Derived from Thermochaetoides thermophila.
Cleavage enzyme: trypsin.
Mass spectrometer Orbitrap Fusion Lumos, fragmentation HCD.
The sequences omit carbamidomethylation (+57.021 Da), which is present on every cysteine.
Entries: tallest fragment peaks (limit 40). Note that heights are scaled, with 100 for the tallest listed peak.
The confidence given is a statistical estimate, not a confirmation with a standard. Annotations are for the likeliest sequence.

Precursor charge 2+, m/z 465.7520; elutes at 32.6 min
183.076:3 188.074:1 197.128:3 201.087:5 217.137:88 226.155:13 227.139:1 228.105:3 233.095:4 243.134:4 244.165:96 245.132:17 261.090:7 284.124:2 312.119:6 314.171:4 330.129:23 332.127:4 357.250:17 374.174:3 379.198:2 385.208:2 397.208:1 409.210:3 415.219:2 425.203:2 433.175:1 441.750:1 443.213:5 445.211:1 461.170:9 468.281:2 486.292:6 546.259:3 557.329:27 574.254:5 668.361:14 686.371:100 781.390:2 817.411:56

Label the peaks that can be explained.
183.08 = int. EA-H2O, 201.09 = int. EA, 217.14 = a2, 226.16 = y2-H2O, 227.14 = y2-NH3, 233.10 = int. ME-CO, 243.13 = int. EL, 244.17 = y2, 245.13 = b2, 261.09 = int. ME, 312.12 = int. EAE-H2O, 314.17 = int. AEL, 330.13 = int. EAE, 332.13 = int. MEA, 357.25 = y3, 374.17 = b3, 409.21 = y7^2+, 443.21 = int. EAEL, 445.21 = b4, 461.17 = int. MEAE, 468.28 = y4-H2O, 486.29 = y4, 546.26 = a5, 557.33 = y5, 574.25 = b5, 668.36 = y6-H2O, 686.37 = y6, 817.41 = y7

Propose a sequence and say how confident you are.
  LMEAELPK (confident)

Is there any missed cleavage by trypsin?
There are none.